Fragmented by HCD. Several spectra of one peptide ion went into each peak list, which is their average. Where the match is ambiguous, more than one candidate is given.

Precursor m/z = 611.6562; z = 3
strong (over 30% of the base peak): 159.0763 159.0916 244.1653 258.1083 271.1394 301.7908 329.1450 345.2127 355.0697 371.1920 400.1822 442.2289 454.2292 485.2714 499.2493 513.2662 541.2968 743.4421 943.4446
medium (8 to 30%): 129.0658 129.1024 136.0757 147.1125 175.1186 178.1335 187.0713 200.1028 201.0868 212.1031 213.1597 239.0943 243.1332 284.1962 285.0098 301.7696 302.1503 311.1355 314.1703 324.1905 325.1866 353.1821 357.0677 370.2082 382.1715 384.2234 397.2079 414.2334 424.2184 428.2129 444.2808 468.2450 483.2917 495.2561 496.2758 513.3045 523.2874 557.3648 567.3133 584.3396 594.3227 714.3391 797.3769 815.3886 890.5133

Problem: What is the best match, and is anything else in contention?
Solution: DALREETQFWLVTPK 99%

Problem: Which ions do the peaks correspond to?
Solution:
147.11  y1
244.17  y2
345.21  y3
444.28  y4
557.36  y5
743.44  y6
890.51  y7
187.07  b2
714.34  b6
815.39  b7
943.44  b8
129.10  y1-H2O
797.38  b7-H2O
159.08  a2
159.09  immonium W